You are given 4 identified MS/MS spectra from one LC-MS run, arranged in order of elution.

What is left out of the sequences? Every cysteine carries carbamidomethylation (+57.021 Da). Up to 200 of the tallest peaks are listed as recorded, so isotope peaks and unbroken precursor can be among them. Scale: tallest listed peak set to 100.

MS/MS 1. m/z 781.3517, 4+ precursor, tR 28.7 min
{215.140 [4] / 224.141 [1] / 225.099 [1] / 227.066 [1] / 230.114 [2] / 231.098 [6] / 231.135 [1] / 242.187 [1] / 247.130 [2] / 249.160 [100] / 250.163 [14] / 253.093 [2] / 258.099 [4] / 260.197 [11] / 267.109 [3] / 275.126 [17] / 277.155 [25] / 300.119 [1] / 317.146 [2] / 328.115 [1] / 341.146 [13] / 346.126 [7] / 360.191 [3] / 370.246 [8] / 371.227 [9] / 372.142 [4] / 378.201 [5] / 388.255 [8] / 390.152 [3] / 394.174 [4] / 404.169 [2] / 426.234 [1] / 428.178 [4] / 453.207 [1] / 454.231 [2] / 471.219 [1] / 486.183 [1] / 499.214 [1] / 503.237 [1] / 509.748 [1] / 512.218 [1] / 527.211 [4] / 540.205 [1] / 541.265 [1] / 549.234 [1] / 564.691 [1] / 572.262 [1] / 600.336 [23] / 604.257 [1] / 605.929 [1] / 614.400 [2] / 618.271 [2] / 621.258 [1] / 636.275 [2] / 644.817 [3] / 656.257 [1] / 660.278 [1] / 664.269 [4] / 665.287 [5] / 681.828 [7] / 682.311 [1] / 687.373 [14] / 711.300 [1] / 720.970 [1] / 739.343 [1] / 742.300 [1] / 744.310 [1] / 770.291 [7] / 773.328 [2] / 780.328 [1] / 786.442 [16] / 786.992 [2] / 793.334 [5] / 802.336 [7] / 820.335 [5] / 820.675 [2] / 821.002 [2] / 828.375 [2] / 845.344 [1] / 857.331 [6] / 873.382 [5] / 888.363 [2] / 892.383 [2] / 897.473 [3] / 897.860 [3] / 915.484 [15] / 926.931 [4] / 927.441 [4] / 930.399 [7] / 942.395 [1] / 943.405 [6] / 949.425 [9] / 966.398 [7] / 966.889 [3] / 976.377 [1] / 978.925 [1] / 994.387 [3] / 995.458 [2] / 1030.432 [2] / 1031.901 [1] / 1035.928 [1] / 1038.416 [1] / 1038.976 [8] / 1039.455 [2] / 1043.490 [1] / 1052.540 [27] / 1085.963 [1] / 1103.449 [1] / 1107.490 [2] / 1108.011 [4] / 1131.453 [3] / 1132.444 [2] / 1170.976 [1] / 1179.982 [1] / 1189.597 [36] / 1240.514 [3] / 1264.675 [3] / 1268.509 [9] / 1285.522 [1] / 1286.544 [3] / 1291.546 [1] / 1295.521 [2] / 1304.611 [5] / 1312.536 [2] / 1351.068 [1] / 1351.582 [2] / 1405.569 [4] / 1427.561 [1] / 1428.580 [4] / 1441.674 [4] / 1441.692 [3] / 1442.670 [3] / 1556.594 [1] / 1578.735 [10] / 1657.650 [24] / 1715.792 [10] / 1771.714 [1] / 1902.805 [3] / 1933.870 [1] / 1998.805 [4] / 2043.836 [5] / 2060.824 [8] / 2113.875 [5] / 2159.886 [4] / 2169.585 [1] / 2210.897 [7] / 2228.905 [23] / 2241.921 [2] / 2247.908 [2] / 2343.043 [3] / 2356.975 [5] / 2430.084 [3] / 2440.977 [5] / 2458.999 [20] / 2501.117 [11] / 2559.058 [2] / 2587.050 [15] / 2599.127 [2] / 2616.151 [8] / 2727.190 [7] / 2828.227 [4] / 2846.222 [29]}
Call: YLTEDASEHSHHHHHDHHEVSPDQIK [firm, 99%]
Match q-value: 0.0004
Order taken from the database: Y1-L2, P22-D23, I25-K26
What each peak is: a2 = 249.16, y10 = 1189.60, y24 = 2846.22, y9 = 1052.54, b2 = 277.16, y5 = 600.34, internal HH = 275.13, y7 = 786.44, y8 = 915.48, y6 = 687.37, a2 isotope = 250.16, internal PDQ = 341.15, y21 = 2501.12, y2 = 260.20, y14 = 1715.79, y13 = 1578.74, y3-NH3 = 371.23, y24^3+ = 949.43, y3-H2O = 370.25, y3 = 388.26, y17^2+ = 1038.98, y22 = 2616.15, internal TED = 346.13, y23-H2O = 2727.19, internal TE = 231.10, y11 = 1304.61, b3 = 378.20, y24-H2O = 2828.23, internal SPDQ = 428.18, y12 = 1441.67, y15^2+ isotope = 927.44, internal LT = 215.14, internal HHHD = 527.21, y15^2+ = 926.93, internal HHD = 390.15, y12 isotope = 1442.67, y20 = 2430.08, y19 = 2343.04, b3-H2O = 360.19, internal EH = 267.11, y8-H2O = 897.47, internal HH-CO = 247.13, y16^2+ = 995.46, y22-NH3 = 2599.13, y18^2+ = 1107.49, internal HD = 253.09, internal PDQI = 454.23, internal HHE = 404.17, internal HS = 225.10, internal SPD = 300.12, b5-H2O = 604.26, internal HEVS = 453.21, internal HSHH = 499.21, b17^2+ = 1035.93, internal TED-H2O = 328.12, internal HHEV = 503.24, y2-H2O = 242.19

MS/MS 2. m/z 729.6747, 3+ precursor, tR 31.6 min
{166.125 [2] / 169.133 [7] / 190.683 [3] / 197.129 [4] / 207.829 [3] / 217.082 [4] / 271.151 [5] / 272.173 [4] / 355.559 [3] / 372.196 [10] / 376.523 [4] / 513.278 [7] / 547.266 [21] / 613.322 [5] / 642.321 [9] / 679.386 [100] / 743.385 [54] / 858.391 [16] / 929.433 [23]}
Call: NRLEESEASNDQAPVQM[+15.9949]PR [good, 90%]
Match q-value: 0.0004
Order taken from the database: N1-R2, L3-E4, S6-E7, S9-A13, P14-V15, Q16-M17, P18-R19
What each peak is: y6-CH4SO = 679.39, y6 = 743.39, b8 = 929.43, y4 = 547.27, b7 = 858.39, y6^2+ = 372.20, b5 = 642.32, b4 = 513.28, internal PV-CO = 169.13, b2 = 271.15, internal PV = 197.13, internal ES = 217.08, y2 = 272.17

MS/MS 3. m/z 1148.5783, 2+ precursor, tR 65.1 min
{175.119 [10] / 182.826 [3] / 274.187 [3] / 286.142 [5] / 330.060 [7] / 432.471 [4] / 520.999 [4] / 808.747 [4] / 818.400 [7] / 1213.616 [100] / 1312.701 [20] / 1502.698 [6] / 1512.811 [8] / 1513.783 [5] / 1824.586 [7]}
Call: DGISYTFSIVPNALGKDDEVR [good, 90%]
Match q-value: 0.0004
Order taken from the database: D1-I3, S4-F7, S8-I9, P11-L14, G15-E19
What each peak is: y11 = 1213.62, y12 = 1312.70, y1 = 175.12, y14 = 1512.81, y7 = 818.40, b3 = 286.14, y2 = 274.19

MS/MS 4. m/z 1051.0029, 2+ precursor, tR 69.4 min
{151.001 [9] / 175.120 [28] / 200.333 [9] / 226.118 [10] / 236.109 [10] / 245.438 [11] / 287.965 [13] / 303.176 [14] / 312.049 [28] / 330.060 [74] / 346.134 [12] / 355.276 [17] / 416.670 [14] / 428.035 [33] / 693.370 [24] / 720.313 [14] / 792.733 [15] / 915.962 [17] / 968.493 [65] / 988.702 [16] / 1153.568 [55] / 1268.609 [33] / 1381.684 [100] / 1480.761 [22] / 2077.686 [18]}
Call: ADFTDAVIDNAFQGGYIAGR [good, 90%]
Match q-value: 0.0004
Order taken from the database: A1-A6, N10-A11, F12-Q13, G14-I17, A18-G19
What each peak is: y13 = 1381.68, y9 = 968.49, y11 = 1153.57, y12 = 1268.61, y1 = 175.12, y7 = 693.37, y14 = 1480.76, b7 = 720.31, y3 = 303.18

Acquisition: Proteolysis: trypsin.